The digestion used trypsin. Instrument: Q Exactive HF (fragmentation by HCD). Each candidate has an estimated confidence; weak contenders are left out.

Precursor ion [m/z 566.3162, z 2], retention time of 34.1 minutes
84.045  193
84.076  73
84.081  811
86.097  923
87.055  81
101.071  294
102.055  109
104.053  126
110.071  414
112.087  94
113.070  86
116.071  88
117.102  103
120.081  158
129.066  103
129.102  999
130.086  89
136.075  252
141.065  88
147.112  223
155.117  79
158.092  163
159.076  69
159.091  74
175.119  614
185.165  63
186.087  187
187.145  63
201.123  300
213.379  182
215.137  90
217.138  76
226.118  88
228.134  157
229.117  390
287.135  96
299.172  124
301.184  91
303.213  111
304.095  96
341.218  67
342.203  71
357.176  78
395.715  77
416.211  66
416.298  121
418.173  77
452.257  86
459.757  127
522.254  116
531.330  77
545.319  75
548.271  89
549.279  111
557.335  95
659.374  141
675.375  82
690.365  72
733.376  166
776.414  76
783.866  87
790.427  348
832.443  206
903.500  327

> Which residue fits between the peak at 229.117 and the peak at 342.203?
It works out to 113.086, which fits leucine or isoleucine (L/I) (residue mass 113.084).

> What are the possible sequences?
VEIMQDLRK
Probability correct: 99%

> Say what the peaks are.
imm(E-H2O) 84.05 | imm(K-NH3) 84.08 | imm(L/I) 86.10 | imm(Q) 101.07 | imm(E) 102.06 | imm(M) 104.05 | imm(R-NH3) 112.09 | y1-H2O 129.10 | y1-NH3 130.09 | y1 147.11 | a2 201.12 | b2 229.12 | y2 303.21 | b3 342.20 | internal QDL 357.18 | y6++ 395.72 | y3 416.30 | y7++ 452.26 | y4 531.33 | y5 659.37 | y6 790.43 | y7 903.50

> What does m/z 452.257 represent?
The peak at m/z 452.257 is the ion y7++, which here means the last 7 residues (IMQDLRK), charge 2+.